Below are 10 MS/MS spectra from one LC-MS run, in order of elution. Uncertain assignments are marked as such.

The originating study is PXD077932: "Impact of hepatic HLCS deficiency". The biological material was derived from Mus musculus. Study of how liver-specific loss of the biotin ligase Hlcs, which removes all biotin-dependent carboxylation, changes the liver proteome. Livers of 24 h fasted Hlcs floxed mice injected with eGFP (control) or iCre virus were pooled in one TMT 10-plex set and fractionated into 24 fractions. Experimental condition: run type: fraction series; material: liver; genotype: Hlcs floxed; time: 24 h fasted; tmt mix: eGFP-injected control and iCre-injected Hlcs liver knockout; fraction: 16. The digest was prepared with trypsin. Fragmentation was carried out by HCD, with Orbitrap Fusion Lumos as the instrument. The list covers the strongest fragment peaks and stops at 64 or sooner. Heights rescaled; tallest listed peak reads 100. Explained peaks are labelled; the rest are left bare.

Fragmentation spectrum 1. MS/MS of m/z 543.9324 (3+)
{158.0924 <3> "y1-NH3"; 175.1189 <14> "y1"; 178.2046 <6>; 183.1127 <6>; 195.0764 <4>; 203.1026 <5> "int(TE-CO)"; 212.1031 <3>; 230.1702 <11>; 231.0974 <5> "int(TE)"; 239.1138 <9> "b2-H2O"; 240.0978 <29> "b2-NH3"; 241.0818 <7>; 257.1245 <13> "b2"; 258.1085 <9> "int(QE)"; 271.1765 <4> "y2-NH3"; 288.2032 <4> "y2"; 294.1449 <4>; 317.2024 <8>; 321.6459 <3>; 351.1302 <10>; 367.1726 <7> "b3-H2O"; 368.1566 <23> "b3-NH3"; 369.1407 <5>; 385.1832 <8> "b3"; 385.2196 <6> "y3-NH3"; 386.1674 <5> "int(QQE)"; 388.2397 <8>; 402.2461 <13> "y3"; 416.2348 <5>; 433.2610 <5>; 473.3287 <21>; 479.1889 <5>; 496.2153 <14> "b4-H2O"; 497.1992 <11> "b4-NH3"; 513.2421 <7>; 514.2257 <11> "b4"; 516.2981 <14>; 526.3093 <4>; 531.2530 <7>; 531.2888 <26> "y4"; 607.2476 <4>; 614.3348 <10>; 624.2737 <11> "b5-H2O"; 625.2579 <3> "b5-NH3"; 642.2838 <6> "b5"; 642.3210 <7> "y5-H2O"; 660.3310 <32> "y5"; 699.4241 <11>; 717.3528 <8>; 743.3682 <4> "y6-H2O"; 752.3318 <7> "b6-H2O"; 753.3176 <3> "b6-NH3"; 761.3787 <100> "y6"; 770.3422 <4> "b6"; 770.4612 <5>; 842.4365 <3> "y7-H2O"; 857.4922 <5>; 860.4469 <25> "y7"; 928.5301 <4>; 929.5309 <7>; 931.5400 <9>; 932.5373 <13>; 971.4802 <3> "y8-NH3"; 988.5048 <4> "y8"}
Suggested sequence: QQQEQQVTEENLR [confident, 99%]
Formula: C65H108N22O27
Precursor error: -0.0 ppm
Protein match: Plasmalemma vesicle-associated protein (Plvap, Q91VC4)
Position in protein: 206-218

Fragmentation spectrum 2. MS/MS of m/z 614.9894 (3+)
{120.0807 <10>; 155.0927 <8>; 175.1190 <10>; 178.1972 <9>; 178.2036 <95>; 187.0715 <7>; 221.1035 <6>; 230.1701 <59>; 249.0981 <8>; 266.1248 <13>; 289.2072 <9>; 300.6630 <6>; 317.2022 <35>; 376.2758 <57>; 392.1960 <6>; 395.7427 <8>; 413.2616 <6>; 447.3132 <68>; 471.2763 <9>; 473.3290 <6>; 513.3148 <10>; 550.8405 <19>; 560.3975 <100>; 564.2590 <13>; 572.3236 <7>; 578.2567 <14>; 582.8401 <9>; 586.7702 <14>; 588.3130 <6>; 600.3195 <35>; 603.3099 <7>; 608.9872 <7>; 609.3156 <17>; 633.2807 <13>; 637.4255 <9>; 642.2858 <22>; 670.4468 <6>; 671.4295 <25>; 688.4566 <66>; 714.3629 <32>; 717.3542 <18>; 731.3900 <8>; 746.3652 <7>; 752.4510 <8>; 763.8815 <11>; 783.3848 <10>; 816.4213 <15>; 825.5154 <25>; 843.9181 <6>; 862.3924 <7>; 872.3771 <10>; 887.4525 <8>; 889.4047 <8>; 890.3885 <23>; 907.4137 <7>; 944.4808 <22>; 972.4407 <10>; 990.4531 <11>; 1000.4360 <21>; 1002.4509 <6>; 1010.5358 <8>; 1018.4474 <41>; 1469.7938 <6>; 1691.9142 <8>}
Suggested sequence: no reliable match

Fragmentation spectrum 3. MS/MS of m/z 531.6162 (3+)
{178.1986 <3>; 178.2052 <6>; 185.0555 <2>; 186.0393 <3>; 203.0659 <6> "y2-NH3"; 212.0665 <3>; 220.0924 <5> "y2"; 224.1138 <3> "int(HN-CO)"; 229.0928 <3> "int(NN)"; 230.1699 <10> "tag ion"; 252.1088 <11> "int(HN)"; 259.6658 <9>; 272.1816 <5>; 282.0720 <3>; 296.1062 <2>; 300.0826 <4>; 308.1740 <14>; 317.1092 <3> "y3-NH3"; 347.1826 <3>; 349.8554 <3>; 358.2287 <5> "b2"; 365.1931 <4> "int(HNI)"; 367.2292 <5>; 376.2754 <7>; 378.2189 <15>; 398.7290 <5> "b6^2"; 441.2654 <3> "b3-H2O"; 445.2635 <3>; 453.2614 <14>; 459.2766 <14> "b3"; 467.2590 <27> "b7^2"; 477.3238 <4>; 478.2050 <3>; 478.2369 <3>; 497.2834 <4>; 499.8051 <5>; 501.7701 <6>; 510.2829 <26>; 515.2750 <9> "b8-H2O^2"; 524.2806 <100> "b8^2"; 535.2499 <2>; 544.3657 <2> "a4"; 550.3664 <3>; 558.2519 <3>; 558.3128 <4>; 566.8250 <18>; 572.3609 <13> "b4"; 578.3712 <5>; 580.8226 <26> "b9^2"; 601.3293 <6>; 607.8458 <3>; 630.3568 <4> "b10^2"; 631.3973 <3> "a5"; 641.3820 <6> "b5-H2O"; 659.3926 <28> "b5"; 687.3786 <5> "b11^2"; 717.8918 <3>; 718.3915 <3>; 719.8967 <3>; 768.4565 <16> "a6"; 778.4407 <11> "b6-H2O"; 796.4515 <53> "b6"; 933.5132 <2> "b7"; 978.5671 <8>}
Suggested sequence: (tmt)-GATLSHHNIVNNS [confident, 99%]
Formula: C64[13C]4H110N21[15N]O22
Precursor error: -0.1 ppm
Protein match: Medium-chain acyl-CoA ligase ACSF2, mitochondrial (Acsf2, Q8VCW8)
Position in protein: 272-284

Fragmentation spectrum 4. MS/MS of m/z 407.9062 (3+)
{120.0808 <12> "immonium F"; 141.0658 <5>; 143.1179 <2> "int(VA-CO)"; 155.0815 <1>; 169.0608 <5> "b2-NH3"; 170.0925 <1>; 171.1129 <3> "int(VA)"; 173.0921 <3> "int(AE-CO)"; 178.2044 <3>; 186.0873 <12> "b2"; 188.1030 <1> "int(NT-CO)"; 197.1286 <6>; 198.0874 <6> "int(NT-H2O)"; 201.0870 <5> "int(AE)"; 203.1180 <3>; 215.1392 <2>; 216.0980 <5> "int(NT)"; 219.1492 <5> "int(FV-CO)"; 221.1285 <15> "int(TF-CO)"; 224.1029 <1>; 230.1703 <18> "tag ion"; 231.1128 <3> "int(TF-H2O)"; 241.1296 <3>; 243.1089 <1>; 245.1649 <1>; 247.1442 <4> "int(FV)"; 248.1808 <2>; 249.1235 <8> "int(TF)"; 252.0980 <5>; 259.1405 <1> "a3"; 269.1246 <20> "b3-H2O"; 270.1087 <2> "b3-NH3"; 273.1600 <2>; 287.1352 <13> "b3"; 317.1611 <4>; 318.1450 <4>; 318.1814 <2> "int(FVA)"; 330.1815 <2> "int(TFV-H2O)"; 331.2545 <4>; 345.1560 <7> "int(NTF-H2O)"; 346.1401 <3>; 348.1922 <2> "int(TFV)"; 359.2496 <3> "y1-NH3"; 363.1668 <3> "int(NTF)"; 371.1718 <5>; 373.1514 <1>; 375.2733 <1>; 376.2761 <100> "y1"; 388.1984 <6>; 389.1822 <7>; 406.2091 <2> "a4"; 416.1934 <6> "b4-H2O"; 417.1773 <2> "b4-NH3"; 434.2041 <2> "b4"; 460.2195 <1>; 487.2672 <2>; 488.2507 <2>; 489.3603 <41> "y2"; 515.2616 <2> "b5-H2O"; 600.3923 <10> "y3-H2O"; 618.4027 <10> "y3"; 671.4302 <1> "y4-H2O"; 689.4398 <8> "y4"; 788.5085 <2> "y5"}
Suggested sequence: ANTFVAELK(tmt) [confident, 99%]
Formula: C53[13C]4H93N12[15N]O16
Precursor error: -0.0 ppm
Protein match: Malate dehydrogenase, mitochondrial (Mdh2, P08249)
Position in protein: 177-185

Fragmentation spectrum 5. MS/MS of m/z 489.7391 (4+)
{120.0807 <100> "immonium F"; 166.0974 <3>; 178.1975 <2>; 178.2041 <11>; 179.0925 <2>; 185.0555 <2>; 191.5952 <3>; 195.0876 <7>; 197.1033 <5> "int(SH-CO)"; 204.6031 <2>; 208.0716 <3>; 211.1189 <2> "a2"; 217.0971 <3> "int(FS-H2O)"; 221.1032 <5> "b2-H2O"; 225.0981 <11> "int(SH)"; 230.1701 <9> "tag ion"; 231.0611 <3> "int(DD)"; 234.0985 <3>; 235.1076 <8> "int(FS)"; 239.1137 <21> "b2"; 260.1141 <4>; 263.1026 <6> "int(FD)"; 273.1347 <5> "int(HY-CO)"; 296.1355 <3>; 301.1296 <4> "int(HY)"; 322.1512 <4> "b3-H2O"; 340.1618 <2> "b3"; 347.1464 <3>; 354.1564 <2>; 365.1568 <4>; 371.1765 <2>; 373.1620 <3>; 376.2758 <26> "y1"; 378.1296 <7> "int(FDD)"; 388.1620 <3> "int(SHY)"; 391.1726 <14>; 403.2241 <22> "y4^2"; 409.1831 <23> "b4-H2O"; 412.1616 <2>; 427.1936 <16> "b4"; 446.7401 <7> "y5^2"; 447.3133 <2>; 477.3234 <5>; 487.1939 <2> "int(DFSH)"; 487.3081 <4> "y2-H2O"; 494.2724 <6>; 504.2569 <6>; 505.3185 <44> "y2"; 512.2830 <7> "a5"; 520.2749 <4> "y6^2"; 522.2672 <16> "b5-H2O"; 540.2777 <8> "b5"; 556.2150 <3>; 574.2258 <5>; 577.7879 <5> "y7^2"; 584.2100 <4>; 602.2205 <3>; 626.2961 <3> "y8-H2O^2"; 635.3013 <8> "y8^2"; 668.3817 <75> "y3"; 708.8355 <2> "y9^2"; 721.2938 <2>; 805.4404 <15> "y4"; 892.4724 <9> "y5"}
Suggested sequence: HTTSIFDDFSHYEK(tmt) [confident, 99%]
Formula: C86[13C]4H127N20[15N]O28
Precursor error: +0.5 ppm

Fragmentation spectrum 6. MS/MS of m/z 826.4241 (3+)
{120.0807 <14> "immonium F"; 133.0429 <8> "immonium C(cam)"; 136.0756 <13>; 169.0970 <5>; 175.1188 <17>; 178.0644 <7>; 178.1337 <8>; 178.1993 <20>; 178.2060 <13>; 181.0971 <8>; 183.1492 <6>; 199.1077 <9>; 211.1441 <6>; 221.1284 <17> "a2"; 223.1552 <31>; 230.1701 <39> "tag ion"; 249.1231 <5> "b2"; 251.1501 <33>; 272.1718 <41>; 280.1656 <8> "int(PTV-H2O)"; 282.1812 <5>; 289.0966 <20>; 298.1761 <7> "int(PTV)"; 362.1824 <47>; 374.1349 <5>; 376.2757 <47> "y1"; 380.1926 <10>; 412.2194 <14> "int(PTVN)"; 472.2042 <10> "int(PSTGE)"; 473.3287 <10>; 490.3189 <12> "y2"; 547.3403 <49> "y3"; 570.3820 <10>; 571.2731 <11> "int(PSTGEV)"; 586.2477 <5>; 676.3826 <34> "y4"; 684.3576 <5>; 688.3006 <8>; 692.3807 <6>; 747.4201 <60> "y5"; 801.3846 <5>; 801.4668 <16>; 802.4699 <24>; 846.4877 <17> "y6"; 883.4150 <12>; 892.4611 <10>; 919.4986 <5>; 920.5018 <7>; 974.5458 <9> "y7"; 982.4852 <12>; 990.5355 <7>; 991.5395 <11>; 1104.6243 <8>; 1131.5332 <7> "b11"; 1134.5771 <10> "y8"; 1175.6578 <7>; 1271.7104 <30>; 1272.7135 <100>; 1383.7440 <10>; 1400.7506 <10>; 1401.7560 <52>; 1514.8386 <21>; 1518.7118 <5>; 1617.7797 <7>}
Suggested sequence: TFPTVNPSTGEVIC(cam)QVAEGNK(tmt) [confident, 99%]
Formula: C104[13C]4H174N27[15N]O36S
Precursor error: +1.4 ppm
Protein match: Aldehyde dehydrogenase, mitochondrial (Aldh2, P47738)
Position in protein: 55-75

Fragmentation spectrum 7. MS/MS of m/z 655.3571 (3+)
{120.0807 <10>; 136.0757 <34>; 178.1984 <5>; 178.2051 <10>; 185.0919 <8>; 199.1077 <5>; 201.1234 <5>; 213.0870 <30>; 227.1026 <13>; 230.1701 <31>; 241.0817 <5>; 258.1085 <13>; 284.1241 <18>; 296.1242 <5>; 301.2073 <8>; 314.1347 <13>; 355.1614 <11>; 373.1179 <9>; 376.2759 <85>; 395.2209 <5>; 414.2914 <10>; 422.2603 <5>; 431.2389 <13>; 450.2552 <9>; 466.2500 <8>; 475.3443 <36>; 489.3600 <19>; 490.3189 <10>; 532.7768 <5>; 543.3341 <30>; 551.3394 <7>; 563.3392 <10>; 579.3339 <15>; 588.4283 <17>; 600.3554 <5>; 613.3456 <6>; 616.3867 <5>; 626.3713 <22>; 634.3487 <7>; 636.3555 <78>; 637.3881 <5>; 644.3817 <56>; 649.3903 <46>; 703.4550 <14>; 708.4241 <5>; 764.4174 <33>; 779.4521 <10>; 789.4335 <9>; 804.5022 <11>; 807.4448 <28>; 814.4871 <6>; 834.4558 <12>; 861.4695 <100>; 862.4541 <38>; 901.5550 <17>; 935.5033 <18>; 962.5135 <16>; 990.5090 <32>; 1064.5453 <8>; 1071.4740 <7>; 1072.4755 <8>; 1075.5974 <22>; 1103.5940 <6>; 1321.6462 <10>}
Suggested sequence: unassigned

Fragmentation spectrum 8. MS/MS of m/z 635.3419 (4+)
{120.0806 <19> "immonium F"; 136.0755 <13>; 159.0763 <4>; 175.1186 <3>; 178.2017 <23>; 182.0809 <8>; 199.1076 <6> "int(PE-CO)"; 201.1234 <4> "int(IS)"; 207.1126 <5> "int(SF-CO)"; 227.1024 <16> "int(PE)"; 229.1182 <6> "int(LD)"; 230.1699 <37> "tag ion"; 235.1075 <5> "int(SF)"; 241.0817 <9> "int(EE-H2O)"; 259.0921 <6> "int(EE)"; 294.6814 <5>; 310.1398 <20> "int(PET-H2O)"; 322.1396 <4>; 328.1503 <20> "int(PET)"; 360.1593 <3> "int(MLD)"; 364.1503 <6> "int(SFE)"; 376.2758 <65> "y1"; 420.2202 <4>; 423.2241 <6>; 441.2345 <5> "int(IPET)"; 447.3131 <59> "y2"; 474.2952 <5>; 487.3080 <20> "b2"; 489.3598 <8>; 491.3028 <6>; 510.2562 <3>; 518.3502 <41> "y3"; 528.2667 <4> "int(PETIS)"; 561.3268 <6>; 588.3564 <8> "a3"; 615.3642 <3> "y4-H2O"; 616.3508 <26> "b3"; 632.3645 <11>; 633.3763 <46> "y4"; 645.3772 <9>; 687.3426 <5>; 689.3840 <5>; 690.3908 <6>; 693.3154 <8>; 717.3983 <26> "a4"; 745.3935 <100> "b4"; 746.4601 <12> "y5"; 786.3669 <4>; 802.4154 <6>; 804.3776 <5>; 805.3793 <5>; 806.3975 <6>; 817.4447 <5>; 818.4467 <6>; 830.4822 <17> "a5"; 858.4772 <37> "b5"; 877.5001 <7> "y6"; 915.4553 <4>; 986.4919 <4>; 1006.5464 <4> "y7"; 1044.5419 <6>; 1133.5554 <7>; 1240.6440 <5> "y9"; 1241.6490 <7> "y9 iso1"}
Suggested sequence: K(tmt)EEEIPETISFEMLDAAK(tmt) [probable, 95%]
Formula: C107[13C]8H186N22[15N]2O37S
Precursor error: +1.7 ppm
Protein match: Protein FAM162A (Fam162a, Q9D6U8)
Position in protein: 80-97

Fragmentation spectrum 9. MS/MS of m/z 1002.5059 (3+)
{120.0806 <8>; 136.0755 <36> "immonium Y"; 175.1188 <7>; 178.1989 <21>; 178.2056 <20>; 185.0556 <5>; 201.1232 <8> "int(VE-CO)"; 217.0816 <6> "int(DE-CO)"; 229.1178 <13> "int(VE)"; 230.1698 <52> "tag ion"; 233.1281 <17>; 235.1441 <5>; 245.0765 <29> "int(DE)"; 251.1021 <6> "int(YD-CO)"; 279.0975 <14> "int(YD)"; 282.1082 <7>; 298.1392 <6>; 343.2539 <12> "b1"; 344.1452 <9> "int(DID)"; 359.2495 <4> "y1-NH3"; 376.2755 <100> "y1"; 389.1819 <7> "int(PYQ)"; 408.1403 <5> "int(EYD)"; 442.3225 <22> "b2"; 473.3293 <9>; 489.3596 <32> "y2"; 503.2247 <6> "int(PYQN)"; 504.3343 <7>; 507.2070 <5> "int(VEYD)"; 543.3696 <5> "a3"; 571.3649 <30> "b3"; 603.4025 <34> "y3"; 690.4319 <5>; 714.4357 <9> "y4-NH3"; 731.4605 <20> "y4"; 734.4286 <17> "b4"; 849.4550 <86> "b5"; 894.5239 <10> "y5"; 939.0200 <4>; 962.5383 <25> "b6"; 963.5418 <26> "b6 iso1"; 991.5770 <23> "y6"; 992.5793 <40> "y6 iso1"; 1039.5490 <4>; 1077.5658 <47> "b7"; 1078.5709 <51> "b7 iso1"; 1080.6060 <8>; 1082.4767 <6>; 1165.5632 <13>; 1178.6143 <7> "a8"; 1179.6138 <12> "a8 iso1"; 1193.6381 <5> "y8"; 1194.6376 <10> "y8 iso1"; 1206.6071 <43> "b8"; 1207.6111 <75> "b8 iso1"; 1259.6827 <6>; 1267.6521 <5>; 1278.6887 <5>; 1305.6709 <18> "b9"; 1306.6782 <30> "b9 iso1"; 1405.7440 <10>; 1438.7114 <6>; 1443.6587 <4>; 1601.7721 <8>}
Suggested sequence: (tmt)-LVEYDIDEVVYDEDSPYQNIK(tmt) with an M+1 precursor [probable, 85%]
Formula: C130[13C]8H208N26[15N]2O46
Protein match: Spermine synthase (Sms, P97355)
Position in protein: 131-151

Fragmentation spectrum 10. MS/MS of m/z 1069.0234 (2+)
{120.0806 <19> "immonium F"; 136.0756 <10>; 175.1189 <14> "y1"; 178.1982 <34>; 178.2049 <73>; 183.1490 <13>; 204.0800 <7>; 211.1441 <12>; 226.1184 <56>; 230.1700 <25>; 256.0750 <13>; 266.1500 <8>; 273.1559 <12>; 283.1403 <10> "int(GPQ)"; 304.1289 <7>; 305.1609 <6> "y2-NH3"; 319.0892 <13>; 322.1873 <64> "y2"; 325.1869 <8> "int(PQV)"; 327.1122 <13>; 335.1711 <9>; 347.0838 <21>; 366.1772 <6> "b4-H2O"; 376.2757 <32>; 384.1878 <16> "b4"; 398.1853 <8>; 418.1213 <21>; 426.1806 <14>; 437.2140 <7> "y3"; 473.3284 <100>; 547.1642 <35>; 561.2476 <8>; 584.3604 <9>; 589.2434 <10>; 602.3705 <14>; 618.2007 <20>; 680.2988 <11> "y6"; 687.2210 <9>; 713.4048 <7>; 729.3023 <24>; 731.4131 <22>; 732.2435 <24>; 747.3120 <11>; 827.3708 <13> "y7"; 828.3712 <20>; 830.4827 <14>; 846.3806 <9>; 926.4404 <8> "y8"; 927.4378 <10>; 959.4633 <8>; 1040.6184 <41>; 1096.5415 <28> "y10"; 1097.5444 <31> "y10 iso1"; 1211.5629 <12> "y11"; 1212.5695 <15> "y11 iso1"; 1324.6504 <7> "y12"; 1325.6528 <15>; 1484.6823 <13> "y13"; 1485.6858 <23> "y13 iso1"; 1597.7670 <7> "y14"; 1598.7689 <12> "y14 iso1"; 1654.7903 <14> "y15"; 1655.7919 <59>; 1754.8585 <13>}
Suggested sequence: TGPQVGLC(cam)LDAVVFGGEDFR [confident, 99%]
Formula: C94H145N25O30S
Precursor error: +0.6 ppm
Protein match: Citramalyl-CoA lyase, mitochondrial (Clybl, Q8R4N0)
Position in protein: 187-206